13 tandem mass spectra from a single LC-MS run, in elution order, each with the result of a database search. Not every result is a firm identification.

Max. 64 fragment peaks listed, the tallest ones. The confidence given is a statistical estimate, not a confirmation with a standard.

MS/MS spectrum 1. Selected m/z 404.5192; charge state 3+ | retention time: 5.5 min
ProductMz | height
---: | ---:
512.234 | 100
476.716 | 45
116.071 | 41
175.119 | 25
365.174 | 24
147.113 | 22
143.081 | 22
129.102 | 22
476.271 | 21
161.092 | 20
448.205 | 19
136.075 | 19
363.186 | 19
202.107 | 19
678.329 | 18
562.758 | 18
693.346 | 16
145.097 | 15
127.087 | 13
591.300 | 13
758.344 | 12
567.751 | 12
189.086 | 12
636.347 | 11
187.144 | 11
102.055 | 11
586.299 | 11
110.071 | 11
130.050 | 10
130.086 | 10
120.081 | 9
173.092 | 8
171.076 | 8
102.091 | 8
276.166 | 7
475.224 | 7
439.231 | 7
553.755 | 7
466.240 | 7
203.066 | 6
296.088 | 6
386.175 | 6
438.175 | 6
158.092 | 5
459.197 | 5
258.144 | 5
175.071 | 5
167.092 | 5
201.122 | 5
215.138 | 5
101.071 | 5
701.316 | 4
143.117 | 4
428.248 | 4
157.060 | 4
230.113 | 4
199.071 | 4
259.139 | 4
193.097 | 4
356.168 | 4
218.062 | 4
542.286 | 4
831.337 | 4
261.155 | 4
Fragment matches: 175.119 is y1 +R; 276.166 is y2 +T; 439.231 is y3 +Y; 586.299 is y4 +F; 758.344 is y5 +D[Carbamidomethyl]; 448.205 is y6 2+ +H; 476.716 is y7 2+ +G; 512.234 is y8 2+ +A; 562.758 is y9 2+ +T; 189.086 is b2 +ST; 158.092 is y1-NH3; 259.139 is y2-NH3; 553.755 is y9-H2O 2+; 171.076 is b2-H2O; 161.092 is a2; 145.097 is internal TA-CO; 173.092 is internal TA; 230.113 is internal TAG; 438.175 is internal AGHD[Carbamidomethyl]; 110.071 is imm H; 120.081 is imm F; 136.075 is imm Y
Peptide: STAGHD[Carbamidomethyl]FYTR
Probability correct: 60%
Competing matches: STAGH[Carbamidomethyl]DFYTR (prob. 15%)

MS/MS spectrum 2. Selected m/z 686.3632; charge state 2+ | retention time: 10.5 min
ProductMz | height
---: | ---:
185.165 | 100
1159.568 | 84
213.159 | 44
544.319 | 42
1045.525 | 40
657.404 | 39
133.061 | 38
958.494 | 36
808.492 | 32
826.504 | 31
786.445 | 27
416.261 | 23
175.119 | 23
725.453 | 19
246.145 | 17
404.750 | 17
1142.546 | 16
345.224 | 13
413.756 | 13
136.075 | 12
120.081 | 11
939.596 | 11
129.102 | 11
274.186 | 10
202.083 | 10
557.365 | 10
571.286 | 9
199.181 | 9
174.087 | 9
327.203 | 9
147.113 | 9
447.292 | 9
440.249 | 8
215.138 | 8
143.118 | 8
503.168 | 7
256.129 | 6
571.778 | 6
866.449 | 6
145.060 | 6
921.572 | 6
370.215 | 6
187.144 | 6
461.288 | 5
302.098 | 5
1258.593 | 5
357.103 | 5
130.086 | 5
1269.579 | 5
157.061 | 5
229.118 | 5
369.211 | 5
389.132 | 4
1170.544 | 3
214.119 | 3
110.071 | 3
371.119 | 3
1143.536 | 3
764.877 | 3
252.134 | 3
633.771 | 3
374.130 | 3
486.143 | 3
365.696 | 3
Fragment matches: 175.119 is y1 +R; 274.186 is y2 +V; 345.224 is y3 +A; 416.261 is y4 +A; 544.319 is y5 +Q; 657.404 is y6 +I; 786.445 is y7 +E; 958.494 is y8 +D[Carbamidomethyl]; 1045.525 is y9 +S; 1159.568 is y10 +N; 213.159 is b2 +LV; 327.203 is b3 +N; 1142.546 is y10-NH3; 571.286 is y10-H2O 2+; 571.778 is y10-NH3 2+; 185.165 is a2; 174.087 is internal NS-CO; 202.083 is internal NS; 214.119 is internal VN; 302.098 is internal D[Carbamidomethyl]E; 371.119 is internal SD[Carbamidomethyl]E-H2O; 374.130 is internal NSD[Carbamidomethyl]; 389.132 is internal SD[Carbamidomethyl]E
Peptide: LVNSD[Carbamidomethyl]EIQAAVR
Probability correct: 75%
Competing matches: none

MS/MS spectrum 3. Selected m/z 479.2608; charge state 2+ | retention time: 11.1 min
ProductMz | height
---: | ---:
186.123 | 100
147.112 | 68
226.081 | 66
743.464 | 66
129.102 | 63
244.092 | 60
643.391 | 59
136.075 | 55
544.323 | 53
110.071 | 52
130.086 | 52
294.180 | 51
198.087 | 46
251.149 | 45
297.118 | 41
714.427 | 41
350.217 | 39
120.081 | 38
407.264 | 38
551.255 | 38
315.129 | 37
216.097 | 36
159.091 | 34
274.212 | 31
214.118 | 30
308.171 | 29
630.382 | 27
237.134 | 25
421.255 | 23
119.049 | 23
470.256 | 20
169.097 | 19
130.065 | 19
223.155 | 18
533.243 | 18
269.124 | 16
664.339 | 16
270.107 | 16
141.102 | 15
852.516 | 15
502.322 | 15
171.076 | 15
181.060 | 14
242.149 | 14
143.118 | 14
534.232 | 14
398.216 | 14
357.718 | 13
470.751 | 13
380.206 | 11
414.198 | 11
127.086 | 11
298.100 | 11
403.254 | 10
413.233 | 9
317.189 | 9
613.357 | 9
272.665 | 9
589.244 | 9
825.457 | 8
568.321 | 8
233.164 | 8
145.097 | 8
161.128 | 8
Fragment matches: 147.112 is y1 +K; 294.180 is y2 +F; 407.264 is y3 +L; 544.323 is y4 +H; 272.665 is y4 2+; 643.391 is y5 +V; 714.427 is y6 +A; 357.718 is y6 2+; 244.092 is b2 +[Formyl]-NT; 315.129 is b3 +A; 414.198 is b4 +V; 551.255 is b5 +H; 664.339 is b6 +L; 129.102 is y1-H2O; 130.086 is y1-NH3; 226.081 is b2-H2O; 297.118 is b3-H2O; 298.100 is b3-NH3; 533.243 is b5-H2O; 534.232 is b5-NH3; 216.097 is a2; 470.256 is parent-H2O 2+; 470.751 is parent-NH3 2+; 223.155 is internal HL-CO; 237.134 is internal VH; 251.149 is internal HL; 308.171 is internal AVH; 350.217 is internal VHL; 398.216 is internal HLF; 421.255 is internal AVHL; 110.071 is imm H; 120.081 is imm F
Peptide: [Formyl]-NTAVHLFK
Probability correct: 80%
Competing matches: NT[Formyl]AVHLFK (prob. 5%)

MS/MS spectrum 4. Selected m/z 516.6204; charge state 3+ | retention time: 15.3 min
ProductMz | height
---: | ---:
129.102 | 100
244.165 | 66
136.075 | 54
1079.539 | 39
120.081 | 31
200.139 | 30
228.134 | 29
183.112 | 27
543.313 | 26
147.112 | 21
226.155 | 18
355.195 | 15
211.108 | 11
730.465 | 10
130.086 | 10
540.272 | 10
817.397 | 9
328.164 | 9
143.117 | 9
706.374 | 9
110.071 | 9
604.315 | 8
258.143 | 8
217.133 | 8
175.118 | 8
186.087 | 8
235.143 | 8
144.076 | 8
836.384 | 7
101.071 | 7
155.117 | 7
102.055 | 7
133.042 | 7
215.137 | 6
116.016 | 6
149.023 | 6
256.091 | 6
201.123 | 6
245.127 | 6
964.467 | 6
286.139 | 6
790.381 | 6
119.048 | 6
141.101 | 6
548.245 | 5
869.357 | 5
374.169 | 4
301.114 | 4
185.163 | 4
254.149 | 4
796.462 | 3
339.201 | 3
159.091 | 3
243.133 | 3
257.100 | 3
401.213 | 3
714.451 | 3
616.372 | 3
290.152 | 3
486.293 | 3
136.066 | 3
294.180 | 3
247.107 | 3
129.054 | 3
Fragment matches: 147.112 is y1 +K; 244.165 is y2 +P; 486.293 is y4 +LE; 543.313 is y5 +G; 706.374 is y6 +Y; 1079.539 is y9 +PFT[Formyl]; 540.272 is y9 2+; 604.315 is y10 2+ +K; 228.134 is b2 +LN; 129.102 is y1-H2O; 130.086 is y1-NH3; 355.195 is y3-H2O; 964.467 is y8-H2O; 211.108 is b2-NH3; 226.155 is b4-H2O 2+; 200.139 is a2; 215.137 is internal LE-CO; 217.133 is internal PF-CO; 243.133 is internal LE; 245.127 is internal PF; 374.169 is internal PFT[Formyl]; 102.055 is imm E; 120.081 is imm F; 136.075 is imm Y
Peptide: LNIKPFT[Formyl]YGLEPK
Probability correct: 90%
Competing matches: none
Calculated mass: 1546.8395 Da
Error: -0.1 ppm

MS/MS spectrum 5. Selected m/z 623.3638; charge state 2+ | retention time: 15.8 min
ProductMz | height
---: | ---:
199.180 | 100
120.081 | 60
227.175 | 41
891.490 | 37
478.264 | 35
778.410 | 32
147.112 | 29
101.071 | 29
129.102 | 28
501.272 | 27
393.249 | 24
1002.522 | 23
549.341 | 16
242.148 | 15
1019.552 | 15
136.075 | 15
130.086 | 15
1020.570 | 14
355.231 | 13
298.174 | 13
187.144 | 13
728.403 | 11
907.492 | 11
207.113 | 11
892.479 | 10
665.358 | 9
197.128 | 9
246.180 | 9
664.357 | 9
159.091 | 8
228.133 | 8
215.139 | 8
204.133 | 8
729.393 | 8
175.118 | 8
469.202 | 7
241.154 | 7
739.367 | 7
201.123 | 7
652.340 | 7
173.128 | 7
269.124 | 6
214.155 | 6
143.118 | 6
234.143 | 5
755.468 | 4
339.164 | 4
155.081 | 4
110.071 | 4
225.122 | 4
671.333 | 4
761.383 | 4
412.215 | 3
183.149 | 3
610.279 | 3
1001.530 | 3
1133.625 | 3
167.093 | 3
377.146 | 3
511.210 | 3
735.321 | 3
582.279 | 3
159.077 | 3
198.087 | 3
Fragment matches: 147.112 is y1 +K; 246.180 is y2 +V; 393.249 is y3 +F; 549.341 is y5 +GV; 664.357 is y6 +N[Deamidated]; 778.410 is y7 +N; 891.490 is y8 +L; 1019.552 is y9 +Q; 227.175 is b2 +LL; 355.231 is b3 +Q; 129.102 is y1-H2O; 130.086 is y1-NH3; 761.383 is y7-NH3; 1002.522 is y9-NH3; 199.180 is a2; 214.155 is internal LQ-CO; 228.133 is internal LN; 242.148 is internal LQ; 101.071 is imm Q; 120.081 is imm F
Peptide: LLQLNN[Deamidated]GVFVK
Probability correct: 98%
Competing matches: none
Calculated mass: 1244.7129 Da
Error: +0.1 ppm

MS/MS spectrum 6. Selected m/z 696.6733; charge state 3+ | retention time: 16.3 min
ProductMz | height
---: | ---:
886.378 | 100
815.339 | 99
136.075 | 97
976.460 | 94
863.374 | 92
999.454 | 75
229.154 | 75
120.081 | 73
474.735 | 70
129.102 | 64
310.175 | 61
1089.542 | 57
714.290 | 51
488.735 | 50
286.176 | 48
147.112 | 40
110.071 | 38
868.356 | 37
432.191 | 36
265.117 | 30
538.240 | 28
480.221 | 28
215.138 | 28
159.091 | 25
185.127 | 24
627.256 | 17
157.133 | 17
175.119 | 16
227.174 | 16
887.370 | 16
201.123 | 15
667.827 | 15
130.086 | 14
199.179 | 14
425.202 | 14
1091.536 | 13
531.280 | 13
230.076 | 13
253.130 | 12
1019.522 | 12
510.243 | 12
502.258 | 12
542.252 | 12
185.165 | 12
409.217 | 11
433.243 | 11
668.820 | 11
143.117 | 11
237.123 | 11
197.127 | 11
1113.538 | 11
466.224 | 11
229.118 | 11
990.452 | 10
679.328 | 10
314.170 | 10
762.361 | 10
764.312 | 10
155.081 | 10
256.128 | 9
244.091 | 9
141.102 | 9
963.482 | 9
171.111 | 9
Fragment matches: 147.112 is y1 +K; 310.175 is y2 +Y; 425.202 is y3 +D; 627.256 is y5 +S[Formyl]S; 714.290 is y6 +S; 815.339 is y7 +T; 886.378 is y8 +A; 999.454 is y9 +L; 538.240 is b4; 863.374 is b7 +PNN; 432.191 is b7 2+; 976.460 is b8 +L; 488.735 is b8 2+; 1089.542 is b9 +L; 129.102 is y1-H2O; 130.086 is y1-NH3; 868.356 is y8-H2O; 480.221 is b8-NH3 2+; 510.243 is a4; 157.133 is internal LA-CO; 185.127 is internal LA; 199.179 is internal LL-CO; 227.174 is internal LL; 286.176 is internal LAT; 110.071 is imm H; 136.075 is imm Y; 159.091 is imm W
Peptide: VDWHPNNLLLATSS[Formyl]SDYK
Probability correct: 45%
Competing matches: VDWHPNNLLLATSSS[Formyl]DYK (prob. 45%)

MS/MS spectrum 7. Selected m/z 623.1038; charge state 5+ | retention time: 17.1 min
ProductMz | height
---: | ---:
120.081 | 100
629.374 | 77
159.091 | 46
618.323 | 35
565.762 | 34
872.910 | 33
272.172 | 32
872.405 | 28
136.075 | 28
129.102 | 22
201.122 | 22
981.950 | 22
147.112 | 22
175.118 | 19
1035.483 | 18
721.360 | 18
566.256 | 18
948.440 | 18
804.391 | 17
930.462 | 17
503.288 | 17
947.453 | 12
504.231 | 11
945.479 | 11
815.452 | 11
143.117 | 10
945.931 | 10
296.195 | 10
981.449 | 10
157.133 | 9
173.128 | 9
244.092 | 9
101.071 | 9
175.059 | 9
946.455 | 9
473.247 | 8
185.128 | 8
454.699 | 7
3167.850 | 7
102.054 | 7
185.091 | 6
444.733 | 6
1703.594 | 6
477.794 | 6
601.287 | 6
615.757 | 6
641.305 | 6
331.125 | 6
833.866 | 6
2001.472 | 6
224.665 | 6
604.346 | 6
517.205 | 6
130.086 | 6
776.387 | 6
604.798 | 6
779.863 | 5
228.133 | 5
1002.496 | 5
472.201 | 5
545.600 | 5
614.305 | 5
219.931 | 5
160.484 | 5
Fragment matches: 175.118 is y1 +R; 503.288 is y4 +NTL; 618.323 is y5 +D; 804.391 is y6 +W; 948.440 is y8 +GS; 1035.483 is y9 +S; 776.387 is y14 2+; 1002.496 is y18 2+; 566.256 is b5; 454.699 is b8 2+ +VQD; 504.231 is b9 2+ +V; 779.863 is b14 2+; 872.405 is b16 2+ +GQ; 945.931 is b17 2+ +F; 981.449 is b18 2+ +A; 721.360 is b20 3+ +LS; 601.287 is y5-NH3; 157.133 is internal AL-CO; 173.128 is internal IS-CO; 185.128 is internal AL; 201.122 is internal IS; 228.133 is internal VQ; 244.092 is internal QD; 101.071 is imm Q; 120.081 is imm F; 159.091 is imm W; 872.910 is b16 2+ isotope; 981.950 is b18 2+ isotope
Peptide: GHSHFVQDVVISHDGQFALSGSWDNTLR picked at isotope +2
Probability correct: 99%
Competing matches: none
Calculated mass: 3108.4802 Da

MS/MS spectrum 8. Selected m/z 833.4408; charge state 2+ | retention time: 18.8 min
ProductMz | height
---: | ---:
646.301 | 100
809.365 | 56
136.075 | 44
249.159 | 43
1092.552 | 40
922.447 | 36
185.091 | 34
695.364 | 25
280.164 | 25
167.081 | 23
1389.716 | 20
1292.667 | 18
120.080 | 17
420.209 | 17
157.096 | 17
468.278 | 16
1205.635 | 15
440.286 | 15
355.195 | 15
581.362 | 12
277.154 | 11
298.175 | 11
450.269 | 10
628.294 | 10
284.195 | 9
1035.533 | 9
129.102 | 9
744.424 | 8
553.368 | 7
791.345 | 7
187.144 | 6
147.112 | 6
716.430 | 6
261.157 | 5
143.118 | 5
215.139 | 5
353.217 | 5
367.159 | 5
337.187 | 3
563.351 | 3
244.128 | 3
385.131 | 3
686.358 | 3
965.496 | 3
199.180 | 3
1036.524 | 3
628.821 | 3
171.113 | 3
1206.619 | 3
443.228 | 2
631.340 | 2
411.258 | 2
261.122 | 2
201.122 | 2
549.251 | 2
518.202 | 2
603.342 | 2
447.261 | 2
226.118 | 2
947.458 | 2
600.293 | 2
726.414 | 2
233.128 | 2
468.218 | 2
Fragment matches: 147.112 is y1 +K; 420.209 is y4 +GTS[Formyl]; 549.251 is y5 +E; 646.301 is y6 +P; 809.365 is y7 +Y; 922.447 is y8 +L; 1035.533 is y9 +L; 1092.552 is y10 +G; 1205.635 is y11 +L; 1292.667 is y12 +S; 1389.716 is y13 +P; 695.364 is y13 2+; 277.154 is b2 +LY; 631.340 is b6; 744.424 is b7 +L; 129.102 is y1-H2O; 244.128 is y2-H2O; 628.294 is y6-H2O; 686.358 is y13-H2O 2+; 443.228 is b4-H2O; 726.414 is b7-H2O; 249.159 is a2; 716.430 is a7; 143.118 is internal LG-CO; 157.096 is internal PS-CO; 167.081 is internal PS-H2O; 171.113 is internal LG; 185.091 is internal PS; 201.122 is internal SL; 233.128 is internal YP-CO; 261.122 is internal YP; 280.164 is internal PSL-H2O; 284.195 is internal LGL; 298.175 is internal PSL; 355.195 is internal PSLG; 447.261 is internal GLLY; 468.278 is internal PSLGL; 581.362 is internal PSLGLL; 136.075 is imm Y
Peptide: LYPSLGLLYPEGTS[Formyl]K
Probability correct: 85%
Competing matches: none
Calculated mass: 1664.8661 Da
Error: +0.5 ppm

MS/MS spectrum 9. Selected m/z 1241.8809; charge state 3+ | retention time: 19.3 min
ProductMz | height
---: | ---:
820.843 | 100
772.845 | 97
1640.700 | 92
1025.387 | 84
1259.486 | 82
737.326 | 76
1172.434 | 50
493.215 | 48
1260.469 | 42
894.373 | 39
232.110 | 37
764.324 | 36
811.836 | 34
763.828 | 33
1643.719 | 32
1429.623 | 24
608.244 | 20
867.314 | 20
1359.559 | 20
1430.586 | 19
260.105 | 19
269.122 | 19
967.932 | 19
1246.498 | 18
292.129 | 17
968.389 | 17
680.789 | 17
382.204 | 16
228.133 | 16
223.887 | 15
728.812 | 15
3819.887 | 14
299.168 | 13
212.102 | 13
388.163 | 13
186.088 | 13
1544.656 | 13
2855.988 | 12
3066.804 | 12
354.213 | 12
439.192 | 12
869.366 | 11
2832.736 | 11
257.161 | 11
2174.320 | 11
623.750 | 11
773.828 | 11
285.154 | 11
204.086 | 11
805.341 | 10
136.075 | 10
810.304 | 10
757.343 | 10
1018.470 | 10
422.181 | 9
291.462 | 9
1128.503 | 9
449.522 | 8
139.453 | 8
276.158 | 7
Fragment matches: 422.181 is y3 +SC[Carbamidomethyl]R; 493.215 is y4 +A; 608.244 is y5 +D; 810.304 is y7 +SD; 867.314 is y8 +G; 968.389 is y9 +T; 1025.387 is y10 +G; 1172.434 is y11 +F; 1259.486 is y12 +S; 1429.623 is y14 +GL; 1640.700 is y16 +PN; 820.843 is y16 2+; 894.373 is y17 2+ +F; 260.105 is b2 +C[Carbamidomethyl]V; 388.163 is b3 +Q; 737.326 is b6 +TFT; 1246.498 is b11; 623.750 is b11 2+; 1544.656 is b14 +INA; 772.845 is b14 2+; 1643.719 is b15 +V; 967.932 is b17 2+ +QY; 811.836 is y16-H2O 2+; 728.812 is b13-NH3 2+; 763.828 is b14-H2O 2+; 764.324 is b14-NH3 2+; 232.110 is a2; 186.088 is internal NA; 212.102 is internal PN; 228.133 is internal VQ; 269.122 is internal PNG; 285.154 is internal NAV; 292.129 is internal QY; 299.168 is internal INA; 382.204 is internal PNGL; 439.192 is internal QYF; 136.075 is imm Y
Peptide: C[Carbamidomethyl]VQTFTGHEADINAVQYFPNGLSFGTGSDDASC[Carbamidomethyl]R picked at isotope +2
Probability correct: 98%
Competing matches: none
Calculated mass: 3720.6209 Da

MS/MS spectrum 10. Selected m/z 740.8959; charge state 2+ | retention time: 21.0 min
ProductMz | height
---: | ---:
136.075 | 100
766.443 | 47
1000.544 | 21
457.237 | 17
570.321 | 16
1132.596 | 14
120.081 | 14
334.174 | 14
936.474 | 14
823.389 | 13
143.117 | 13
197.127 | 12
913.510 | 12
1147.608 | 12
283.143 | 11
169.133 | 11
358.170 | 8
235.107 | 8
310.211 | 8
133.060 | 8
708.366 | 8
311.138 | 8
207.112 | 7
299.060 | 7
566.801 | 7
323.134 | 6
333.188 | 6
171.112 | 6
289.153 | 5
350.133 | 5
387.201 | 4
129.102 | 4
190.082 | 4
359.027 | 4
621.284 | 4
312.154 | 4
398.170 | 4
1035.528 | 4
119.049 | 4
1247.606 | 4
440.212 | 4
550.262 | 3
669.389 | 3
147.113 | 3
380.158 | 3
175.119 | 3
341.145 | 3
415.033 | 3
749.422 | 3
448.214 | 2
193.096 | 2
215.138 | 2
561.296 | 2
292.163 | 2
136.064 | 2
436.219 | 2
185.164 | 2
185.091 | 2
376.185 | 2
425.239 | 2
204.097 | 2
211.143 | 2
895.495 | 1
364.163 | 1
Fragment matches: 147.113 is y1 +K; 358.170 is y3 +D[Dehydrated]N; 457.237 is y4 +V; 570.321 is y5 +I; 669.389 is y6 +V; 766.443 is y7 +P; 913.510 is y8 +F; 1000.544 is y9 +S; 1147.608 is y10 +F; 171.112 is b2 +GL; 334.174 is b3 +Y; 129.102 is y1-H2O; 341.145 is y3-NH3; 440.212 is y4-NH3; 749.422 is y7-NH3; 895.495 is y8-H2O; 550.262 is b5-H2O; 143.117 is a2; 169.133 is internal PV-CO; 197.127 is internal PV; 207.112 is internal FS-CO; 235.107 is internal FS; 283.143 is internal YF-CO; 310.211 is internal PVI; 311.138 is internal YF; 380.158 is internal YFS-H2O; 398.170 is internal YFS; 120.081 is imm F; 136.075 is imm Y
Peptide: GLYFSFPVIVD[Dehydrated]NK
Probability correct: 90%
Competing matches: none
Calculated mass: 1479.7762 Da
Error: +0.7 ppm

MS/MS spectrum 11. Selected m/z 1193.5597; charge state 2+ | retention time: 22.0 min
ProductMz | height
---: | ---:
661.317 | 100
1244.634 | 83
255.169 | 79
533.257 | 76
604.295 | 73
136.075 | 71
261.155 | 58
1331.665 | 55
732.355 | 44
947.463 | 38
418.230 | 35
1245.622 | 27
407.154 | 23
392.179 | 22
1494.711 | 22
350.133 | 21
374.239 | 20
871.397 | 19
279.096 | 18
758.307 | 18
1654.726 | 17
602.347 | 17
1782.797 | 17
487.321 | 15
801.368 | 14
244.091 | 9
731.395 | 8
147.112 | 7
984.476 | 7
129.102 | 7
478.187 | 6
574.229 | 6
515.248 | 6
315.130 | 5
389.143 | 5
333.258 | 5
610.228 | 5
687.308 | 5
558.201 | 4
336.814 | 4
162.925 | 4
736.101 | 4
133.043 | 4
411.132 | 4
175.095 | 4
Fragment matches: 147.112 is y1 +K; 261.155 is y2 +N; 374.239 is y3 +I; 487.321 is y4 +L; 602.347 is y5 +D; 731.395 is y6 +E; 947.463 is y8 +SE; 1244.634 is y11 +PSI; 1331.665 is y12 +S; 1494.711 is y13 +Y; 1782.797 is y16 +GAC[Carbamidomethyl]; 255.169 is b2 +[Formyl]-II; 418.230 is b3 +Y; 533.257 is b4 +D; 604.295 is b5 +A; 661.317 is b6 +G; 732.355 is b7 +A; 129.102 is y1-H2O; 515.248 is b4-H2O; 244.091 is internal DAG; 279.096 is internal YD; 315.130 is internal DAGA; 350.133 is internal YDA; 392.179 is internal IYD; 407.154 is internal YDAG; 411.132 is internal C[Carbamidomethyl]YS; 133.043 is imm C(cam); 136.075 is imm Y
Peptide: [Formyl]-IIYDAGAC[Carbamidomethyl]YSPSISEEDLINK
Probability correct: 90%
Competing matches: none
Calculated mass: 2385.1046 Da
Error: +0.1 ppm

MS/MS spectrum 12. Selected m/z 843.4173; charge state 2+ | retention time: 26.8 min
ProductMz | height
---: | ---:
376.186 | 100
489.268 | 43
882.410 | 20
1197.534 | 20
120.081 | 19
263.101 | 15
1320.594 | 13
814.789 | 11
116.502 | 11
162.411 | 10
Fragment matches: 882.410 is y7; 263.101 is b2 +[Formyl]-SF; 376.186 is b3 +L; 489.268 is b4 +L; 120.081 is imm F
Peptide: [Formyl]-SFLLDSLFTQETEK
Probability correct: 35%
Competing matches: none

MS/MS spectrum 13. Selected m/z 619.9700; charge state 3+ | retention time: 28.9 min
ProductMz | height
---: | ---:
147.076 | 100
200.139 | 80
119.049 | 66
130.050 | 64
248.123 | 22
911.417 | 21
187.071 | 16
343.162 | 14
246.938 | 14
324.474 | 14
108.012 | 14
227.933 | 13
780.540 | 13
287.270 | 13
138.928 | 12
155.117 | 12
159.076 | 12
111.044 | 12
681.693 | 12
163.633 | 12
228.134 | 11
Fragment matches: 147.076 is y1 +Q; 248.123 is y2 +T; 228.134 is b2 +NI; 343.162 is b3 +D; 130.050 is y1-NH3; 200.139 is a2; 159.076 is internal AD-CO; 187.071 is internal AD
Peptide: NIDYFADAILDAVTSTQ picked at isotope +1
Probability correct: 80%
Competing matches: none

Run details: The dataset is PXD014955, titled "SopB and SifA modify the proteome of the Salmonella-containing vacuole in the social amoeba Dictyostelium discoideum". The study covers Dictyostelium discoideum and Salmonella enterica subsp. enterica serovar Typhimurium str. 14028S. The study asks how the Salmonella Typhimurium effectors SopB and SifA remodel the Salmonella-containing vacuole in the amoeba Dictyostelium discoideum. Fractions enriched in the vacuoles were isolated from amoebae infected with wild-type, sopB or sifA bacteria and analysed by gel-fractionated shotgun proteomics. Sample conditions: fraction: gel slice 7. Enzymatic digestion was performed using trypsin. MS/MS on Q Exactive, fragmentation by HCD.